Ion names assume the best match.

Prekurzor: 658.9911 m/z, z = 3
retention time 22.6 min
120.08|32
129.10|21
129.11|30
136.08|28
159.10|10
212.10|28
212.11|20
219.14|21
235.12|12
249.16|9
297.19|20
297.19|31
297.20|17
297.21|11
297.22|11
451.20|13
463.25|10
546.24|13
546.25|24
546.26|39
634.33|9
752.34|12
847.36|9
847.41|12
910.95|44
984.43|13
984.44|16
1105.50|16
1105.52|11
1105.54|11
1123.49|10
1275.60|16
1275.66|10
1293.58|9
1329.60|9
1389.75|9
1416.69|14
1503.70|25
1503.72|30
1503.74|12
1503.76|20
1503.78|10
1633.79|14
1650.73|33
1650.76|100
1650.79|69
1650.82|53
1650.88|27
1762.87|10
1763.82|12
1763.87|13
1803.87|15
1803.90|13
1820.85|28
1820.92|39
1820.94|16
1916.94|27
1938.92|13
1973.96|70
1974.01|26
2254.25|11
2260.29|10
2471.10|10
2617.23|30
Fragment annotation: 546.26: y4; 847.36: y6 +WD; 984.43: y7 +H; 1416.69: y10 +YIR; 1503.70: y11 +S; 752.34: y11(2+); 1650.79: y12 +F; 1763.87: y13 +L; 1820.85: y14 +G; 910.95: y14(2+); 212.10: b3 +GPG; 1123.49: y8-17; 1633.79: y12-17; 1803.87: y14-17; 136.08: Imm-Y
Peptide call: GPGLFSYIRHWDQNER (prob. 99%)
PTMs: none
Monoisotopic mass: 1973.9496 Da
Precursor error: +0.9 ppm
Share of listed intensity explained: 26%
Bonds covered: 8 of 15
Source protein: Amino acid transporter heavy chain SLC3A2 (SLC3A2, P08195)
Organism: Homo sapiens
Measured neutral mass: 1973.951 Da
Order taken from the database: G1-P2, Y7-R9, W11-D12, Q13-R16

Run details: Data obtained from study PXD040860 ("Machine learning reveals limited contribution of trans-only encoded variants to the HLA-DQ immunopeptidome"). The sample derives from Homo sapiens. Conditions of this sample: run type: fraction series; strain: IHW09072; material: HLA-homozygous B lymphoblastoid cells; medium: RPMI with 15% fetal bovine serum and sodium pyruvate; extract: HLA-DQ-bound peptides (SPVL3 antibody affinity eluate); fraction: RP-HPLC fraction 24. The peptides were analyzed without enzymatic digestion. MS used: TripleTOF 5600.